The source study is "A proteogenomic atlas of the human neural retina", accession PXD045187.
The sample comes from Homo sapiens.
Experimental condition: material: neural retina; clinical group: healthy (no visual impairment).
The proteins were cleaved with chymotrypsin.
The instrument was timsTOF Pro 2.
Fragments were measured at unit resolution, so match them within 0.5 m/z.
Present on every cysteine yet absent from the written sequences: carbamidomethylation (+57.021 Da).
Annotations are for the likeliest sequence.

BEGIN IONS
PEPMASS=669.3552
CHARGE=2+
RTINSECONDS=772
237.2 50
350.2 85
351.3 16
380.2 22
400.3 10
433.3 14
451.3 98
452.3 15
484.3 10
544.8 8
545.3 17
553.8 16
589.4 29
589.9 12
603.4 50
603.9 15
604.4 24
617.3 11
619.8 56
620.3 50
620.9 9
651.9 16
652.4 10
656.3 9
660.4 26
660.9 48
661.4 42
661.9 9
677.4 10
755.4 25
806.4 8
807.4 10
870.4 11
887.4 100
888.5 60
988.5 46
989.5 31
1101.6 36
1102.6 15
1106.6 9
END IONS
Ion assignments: 661.4 = y6 | 887.4 = y8 | 988.5 = y9 | 1101.6 = y10 | 619.8 = y11^2 | 237.2 = b2 | 350.2 = b3 | 451.3 = b4 | 677.4 = b6 | 806.4 = b7 | 1106.6 = b10 | 553.8 = b10^2 | 603.4 = b11^2 | 870.4 = y8-NH3 | 433.3 = b4-H2O | 660.4 = precursor-H2O^2 | 351.3 = b3 13C | 452.3 = b4 13C | 888.5 = y8 13C | 989.5 = y9 13C | 1102.6 = y10 13C
Peptide matches:
1. VHLTPEEKTAVN | 99%
Modifications: none
Molecular formula: C58H96N16O20
Calculated mass: 1336.6987 Da
Intensity explained: 70%
Bonds covered: 8 of 11
Precursor neutral mass: 1336.696 Da
Peptide ends: one end was not made by the enzyme
Order not shown by the fragments: P5-E6, K8-A10